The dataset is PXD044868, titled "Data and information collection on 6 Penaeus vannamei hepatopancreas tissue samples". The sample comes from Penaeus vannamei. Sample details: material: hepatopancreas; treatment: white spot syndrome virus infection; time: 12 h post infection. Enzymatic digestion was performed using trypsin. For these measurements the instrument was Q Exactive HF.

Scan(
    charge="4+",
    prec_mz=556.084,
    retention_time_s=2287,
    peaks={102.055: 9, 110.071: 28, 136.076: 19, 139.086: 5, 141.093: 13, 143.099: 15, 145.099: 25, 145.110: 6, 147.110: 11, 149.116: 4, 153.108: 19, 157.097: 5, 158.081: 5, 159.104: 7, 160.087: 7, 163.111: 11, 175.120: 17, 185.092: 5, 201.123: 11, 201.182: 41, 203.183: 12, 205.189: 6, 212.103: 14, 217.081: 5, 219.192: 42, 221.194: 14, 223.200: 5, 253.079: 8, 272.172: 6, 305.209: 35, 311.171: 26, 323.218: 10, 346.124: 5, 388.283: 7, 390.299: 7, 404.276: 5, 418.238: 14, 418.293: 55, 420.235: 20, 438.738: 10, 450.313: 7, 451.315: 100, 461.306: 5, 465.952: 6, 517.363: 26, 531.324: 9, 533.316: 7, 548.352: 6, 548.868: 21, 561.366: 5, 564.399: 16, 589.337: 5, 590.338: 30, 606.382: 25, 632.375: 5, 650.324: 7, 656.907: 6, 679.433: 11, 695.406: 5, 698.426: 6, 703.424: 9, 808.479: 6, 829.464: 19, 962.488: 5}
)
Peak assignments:
451.315: y1 +K(itraq8)
564.399: y2 +I
679.433: y3 +D
808.479: y4 +E
418.293: b1 +(itraq8)-I
517.363: b2 +V
548.868: b4^2+ +FK(itraq8)
606.382: b5^2+ +D
656.907: b6^2+ +T
829.464: b9^2+ +TED
698.426: b7-H2O^2+
390.299: a1
346.124: internal TED
102.055: imm. E
305.209: whole tag
Top hit: (itraq8)-IVFK(itraq8)DTTEDIK(itraq8) [confident, 99%]
PTMs: an iTRAQ 8-plex tag on the N-terminus, an iTRAQ 8-plex tag on K4 and an iTRAQ 8-plex tag on K11 | Theoretical neutral mass: 2220.3134 Da | Bonds covered: 9 of 10 | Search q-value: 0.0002 | Protein: Fibronectin type-III domain-containing protein (C7M84_009145, A0A3R7PHX2) | Location: 1316-1326 | Species: Penaeus vannamei | Precursor neutral mass: 2220.307 Da